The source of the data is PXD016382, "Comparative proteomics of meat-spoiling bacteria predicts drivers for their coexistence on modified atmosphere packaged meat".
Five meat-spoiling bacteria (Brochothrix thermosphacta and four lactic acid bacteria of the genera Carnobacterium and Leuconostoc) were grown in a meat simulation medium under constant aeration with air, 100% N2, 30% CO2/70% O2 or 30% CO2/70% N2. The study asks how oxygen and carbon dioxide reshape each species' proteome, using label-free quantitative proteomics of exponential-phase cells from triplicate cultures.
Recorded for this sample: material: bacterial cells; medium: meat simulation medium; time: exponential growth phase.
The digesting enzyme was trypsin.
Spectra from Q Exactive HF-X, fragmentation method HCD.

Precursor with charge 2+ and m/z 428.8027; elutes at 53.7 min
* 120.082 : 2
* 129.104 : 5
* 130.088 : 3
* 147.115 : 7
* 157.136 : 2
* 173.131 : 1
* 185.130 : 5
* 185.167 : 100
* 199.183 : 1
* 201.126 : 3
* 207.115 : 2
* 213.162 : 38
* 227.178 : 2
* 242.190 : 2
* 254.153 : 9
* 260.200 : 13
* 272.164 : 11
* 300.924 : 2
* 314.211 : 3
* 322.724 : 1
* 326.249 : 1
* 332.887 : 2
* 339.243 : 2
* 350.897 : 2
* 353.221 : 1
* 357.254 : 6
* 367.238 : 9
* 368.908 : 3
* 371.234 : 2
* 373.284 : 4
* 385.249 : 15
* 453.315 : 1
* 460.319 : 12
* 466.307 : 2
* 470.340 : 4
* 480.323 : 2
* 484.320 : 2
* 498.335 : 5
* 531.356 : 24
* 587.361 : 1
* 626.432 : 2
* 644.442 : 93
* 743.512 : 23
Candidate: IVIASLLK, probability 99%
PTMs: none; Calculated mass: 855.5793 Da; Error: +13.4 ppm; Bonds covered: 7 of 7; Neutral mass: 855.591 Da; Order not shown by the fragments: none
Peak assignments:
mz,ion
185.17,a2
644.44,y6
213.16,b2
531.36,y5
743.51,y7
385.25,internal-IASL
260.20,y2
460.32,y4
272.16,internal-IAS
254.15,internal-IAS-H2O
147.12,y1
129.10,y1-H2O
185.13,internal-IA
373.28,y3
201.13,internal-SL
130.09,y1-NH3
314.21,y6-NH3++
484.32,b5
157.14,internal-IA-CO
242.19,y2-H2O
626.43,y6-H2O
466.31,b5-H2O
371.23,internal-VIAS
227.18,internal-LL
322.72,y6++
199.18,internal-LL-CO
326.25,b3
173.13,internal-SL-CO